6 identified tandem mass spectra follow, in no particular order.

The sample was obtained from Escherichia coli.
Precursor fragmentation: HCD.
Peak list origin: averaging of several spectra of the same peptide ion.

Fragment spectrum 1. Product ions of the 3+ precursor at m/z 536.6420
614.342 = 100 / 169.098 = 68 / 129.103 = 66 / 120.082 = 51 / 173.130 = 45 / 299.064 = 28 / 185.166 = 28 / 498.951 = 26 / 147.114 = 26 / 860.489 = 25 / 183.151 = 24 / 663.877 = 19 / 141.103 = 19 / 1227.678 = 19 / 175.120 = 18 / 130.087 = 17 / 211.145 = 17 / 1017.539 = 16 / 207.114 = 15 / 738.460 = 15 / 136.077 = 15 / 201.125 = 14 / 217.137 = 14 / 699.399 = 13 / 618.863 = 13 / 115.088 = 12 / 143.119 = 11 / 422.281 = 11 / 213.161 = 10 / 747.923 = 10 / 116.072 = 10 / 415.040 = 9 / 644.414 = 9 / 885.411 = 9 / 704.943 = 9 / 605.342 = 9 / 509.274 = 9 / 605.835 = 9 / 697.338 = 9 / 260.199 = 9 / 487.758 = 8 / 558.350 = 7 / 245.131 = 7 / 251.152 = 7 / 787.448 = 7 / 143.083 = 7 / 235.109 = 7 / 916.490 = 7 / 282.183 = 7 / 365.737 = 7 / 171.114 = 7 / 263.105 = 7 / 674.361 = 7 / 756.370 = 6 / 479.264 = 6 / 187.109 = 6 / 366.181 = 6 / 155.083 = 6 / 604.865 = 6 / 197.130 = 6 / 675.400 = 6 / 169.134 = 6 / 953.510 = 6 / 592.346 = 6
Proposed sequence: IPAVPLTELNREQK, firm, 99%
Elemental formula: C71H122N20O22
Interpreted peaks:
129.103,y1-H2O
130.087,y1-NH3
147.114,y1
183.151,a2
211.145,b2
282.183,b3
498.951,y13+++
509.274,y8++
605.342,y10-H2O++
605.835,y10-NH3++
614.342,y10++
663.877,y11++
674.361,y5
699.399,y12++
747.923,y13++
787.448,y6
916.490,y7
1017.539,y8
1227.678,y10

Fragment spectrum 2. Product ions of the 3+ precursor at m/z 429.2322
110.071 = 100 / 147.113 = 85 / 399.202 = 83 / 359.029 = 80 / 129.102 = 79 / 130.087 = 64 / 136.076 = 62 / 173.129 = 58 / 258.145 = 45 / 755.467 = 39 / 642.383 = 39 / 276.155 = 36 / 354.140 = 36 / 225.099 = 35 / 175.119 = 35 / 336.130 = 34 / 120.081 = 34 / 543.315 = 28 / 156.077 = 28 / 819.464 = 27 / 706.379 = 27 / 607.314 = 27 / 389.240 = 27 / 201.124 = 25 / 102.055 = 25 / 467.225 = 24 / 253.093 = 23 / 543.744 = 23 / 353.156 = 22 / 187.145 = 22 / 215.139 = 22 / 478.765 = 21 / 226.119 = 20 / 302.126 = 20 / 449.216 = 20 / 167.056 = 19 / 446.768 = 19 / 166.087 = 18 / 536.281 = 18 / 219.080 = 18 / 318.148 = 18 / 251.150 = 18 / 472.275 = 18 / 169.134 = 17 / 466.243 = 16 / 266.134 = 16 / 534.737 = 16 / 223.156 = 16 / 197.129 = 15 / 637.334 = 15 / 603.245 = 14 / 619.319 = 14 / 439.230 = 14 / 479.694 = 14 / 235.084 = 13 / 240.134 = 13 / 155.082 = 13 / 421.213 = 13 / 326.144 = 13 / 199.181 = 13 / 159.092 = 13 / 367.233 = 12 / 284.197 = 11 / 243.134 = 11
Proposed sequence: ITN[+0.9840]HLVAM[+15.9949]IEK, firm, 99%
Elemental formula: C56H96N14O18S
Interpreted peaks:
102.055,E immonium
110.071,H immonium
129.102,y1-H2O
130.087,y1-NH3
147.113,y1
187.145,a2
197.129,b2-H2O
215.139,b2
258.145,y2-H2O
276.155,y2
284.197,int LVA
318.148,int VAM[+15.9949]
336.130,int TN[+0.9840]H-H2O
354.140,int TN[+0.9840]H
389.240,y3
439.230,a4
446.768,y8-CH4SO++
467.225,b4
472.275,y4-CH4SO
478.765,y8++
536.281,y4
543.315,y5-CH4SO
607.314,y5
642.383,y6-CH4SO
706.379,y6
755.467,y7-CH4SO
819.464,y7

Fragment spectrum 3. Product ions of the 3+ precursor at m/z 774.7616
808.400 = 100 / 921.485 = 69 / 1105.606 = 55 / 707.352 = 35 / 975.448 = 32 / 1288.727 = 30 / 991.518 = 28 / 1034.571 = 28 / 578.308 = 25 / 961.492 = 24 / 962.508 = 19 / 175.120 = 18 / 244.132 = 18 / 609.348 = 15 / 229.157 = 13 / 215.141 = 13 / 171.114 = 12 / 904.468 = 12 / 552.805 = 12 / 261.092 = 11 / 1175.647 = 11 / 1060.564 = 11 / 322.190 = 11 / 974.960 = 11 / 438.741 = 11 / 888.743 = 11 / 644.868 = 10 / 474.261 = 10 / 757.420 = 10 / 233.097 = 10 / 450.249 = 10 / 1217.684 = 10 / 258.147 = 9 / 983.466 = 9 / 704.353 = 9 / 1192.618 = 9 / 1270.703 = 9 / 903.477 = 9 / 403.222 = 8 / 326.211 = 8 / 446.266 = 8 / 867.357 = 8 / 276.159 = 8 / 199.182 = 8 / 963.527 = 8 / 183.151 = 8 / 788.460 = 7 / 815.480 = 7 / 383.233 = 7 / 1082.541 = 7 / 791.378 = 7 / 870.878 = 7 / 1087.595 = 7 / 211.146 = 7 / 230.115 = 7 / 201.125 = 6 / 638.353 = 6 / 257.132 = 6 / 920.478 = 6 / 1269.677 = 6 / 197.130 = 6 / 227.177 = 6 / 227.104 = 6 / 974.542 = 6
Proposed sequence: IAFSLKTDDILAILTEQQFR, firm, 99%
Elemental formula: C106H172N26O32
Interpreted peaks:
175.120,y1
197.130,int LT-H2O
199.182,int IL-CO
201.125,int SL
215.141,int LT
227.177,int IL
322.190,y2
450.249,y3
552.805,b10++
578.308,y4
609.348,b11++
644.868,b12++
707.352,y5
791.378,y6-NH3
808.400,y6
903.477,y7-H2O
921.485,y7
963.527,a9
991.518,b9
1034.571,y8
1105.606,y9
1217.684,b11
1270.703,b12-H2O
1288.727,b12

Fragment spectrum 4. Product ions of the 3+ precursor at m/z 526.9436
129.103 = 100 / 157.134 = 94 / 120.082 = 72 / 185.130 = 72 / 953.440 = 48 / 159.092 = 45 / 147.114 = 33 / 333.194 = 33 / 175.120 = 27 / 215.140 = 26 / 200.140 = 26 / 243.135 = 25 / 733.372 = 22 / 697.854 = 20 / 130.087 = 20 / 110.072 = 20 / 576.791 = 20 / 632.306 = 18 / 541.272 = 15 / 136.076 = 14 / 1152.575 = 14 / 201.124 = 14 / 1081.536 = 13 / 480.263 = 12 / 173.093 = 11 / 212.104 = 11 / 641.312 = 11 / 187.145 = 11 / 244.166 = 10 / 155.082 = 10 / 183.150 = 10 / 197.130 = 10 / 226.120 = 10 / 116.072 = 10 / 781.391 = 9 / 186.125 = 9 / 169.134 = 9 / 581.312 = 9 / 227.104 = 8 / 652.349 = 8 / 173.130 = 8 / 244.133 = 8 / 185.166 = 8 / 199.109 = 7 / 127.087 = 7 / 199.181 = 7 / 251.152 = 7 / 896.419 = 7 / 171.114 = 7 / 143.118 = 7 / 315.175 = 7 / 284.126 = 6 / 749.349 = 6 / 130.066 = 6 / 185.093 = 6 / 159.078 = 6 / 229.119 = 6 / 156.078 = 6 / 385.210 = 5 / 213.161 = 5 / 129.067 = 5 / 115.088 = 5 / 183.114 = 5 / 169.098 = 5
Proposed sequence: IALEAKGDEATFWK, firm, 99%
Elemental formula: C73H111N17O22
Interpreted peaks:
120.082,F immonium
129.103,y1-H2O
130.087,y1-NH3
147.114,y1
155.082,int AT-H2O
157.134,a2
159.092,W immonium
173.093,int AT
185.130,b2
186.125,int KG
200.140,int AK
215.140,int LE-CO
243.135,int LE
333.194,y2
385.210,int ALEA
480.263,y3
541.272,y9++
576.791,y10++
581.312,y4
632.306,y11-H2O++
641.312,y11++
652.349,y5
697.854,y12++
733.372,y13++
781.391,y6
896.419,y7
953.440,y8
1081.536,y9
1152.575,y10

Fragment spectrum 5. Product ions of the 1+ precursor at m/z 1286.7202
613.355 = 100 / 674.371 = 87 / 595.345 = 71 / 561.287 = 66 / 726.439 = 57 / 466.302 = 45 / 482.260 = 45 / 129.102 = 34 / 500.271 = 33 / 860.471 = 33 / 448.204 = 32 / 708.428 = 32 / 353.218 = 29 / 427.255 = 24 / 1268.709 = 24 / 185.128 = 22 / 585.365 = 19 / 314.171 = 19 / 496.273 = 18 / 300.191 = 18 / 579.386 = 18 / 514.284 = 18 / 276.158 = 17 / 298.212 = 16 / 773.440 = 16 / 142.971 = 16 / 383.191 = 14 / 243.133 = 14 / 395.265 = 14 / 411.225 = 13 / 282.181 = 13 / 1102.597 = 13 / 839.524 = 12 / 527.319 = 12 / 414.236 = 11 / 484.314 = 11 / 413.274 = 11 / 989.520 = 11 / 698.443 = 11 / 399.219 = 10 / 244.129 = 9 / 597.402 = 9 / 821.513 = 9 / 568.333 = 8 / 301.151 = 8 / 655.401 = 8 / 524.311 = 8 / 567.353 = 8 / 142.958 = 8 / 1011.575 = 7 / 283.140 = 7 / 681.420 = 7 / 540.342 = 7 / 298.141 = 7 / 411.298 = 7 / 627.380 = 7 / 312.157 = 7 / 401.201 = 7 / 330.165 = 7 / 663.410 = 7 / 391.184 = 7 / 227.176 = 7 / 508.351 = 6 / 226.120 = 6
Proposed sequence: IALESVLLGDKE, firm, 99%
Elemental formula: C57H99N13O20
Interpreted peaks:
185.128,b2
227.176,int LL
243.133,int LE
244.129,int DK
276.158,y2
282.181,int SVL-H2O
298.212,b3
300.191,int SVL
301.151,int GDK
312.157,int LES-H2O
314.171,int ALE
330.165,int LES
391.184,y3
399.219,int LLGD
401.201,int ALES
413.274,int SVLL
414.236,int LGDK
427.255,b4
448.204,y4
514.284,b5
561.287,y5
585.365,a6
595.345,b6-H2O
613.355,b6
674.371,y6
698.443,a7
708.428,b7-H2O
726.439,b7
773.440,y7
821.513,b8-H2O
839.524,b8
860.471,y8
989.520,y9
1011.575,b10
1102.597,y10
1268.709,p-H2O

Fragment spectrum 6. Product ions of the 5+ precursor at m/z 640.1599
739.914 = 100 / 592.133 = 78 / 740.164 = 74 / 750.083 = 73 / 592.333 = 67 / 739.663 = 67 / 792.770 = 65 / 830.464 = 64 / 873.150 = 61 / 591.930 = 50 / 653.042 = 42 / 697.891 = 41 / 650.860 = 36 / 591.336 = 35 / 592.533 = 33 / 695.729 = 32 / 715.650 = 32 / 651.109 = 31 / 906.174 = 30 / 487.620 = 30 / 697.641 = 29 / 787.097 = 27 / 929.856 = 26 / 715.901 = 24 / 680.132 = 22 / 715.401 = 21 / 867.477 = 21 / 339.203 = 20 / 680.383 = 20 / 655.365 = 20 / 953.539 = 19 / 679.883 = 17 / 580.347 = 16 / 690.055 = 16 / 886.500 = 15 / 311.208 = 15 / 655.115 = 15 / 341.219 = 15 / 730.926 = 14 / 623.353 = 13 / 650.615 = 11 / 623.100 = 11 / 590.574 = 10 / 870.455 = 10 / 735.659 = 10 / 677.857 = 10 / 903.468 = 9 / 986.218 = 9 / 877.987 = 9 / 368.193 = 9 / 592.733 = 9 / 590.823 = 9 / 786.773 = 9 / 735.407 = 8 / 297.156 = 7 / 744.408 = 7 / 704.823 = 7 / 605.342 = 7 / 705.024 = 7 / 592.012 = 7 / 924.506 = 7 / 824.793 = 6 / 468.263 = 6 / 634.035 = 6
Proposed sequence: IGAPAAVQIQYQGKPVDLSRFIRTNQVAR, good, 90%
Elemental formula: C142H234N44O40
Interpreted peaks:
297.156,int GAPA
311.208,a4
339.203,b4
341.219,int VQI
487.620,y12+++
580.347,b7
591.336,y15+++
591.930,y26^5
592.133,y26^5 M+1
592.333,y26^5 M+2
592.533,y26^5 M+3
634.035,y16+++
653.042,y17+++
695.729,y18+++
730.926,y12++
750.083,y19+++
792.770,y20+++
830.464,y21+++
873.150,y22+++
877.987,y15-NH3++
886.500,y15++
906.174,y23+++
929.856,y24+++
953.539,y25+++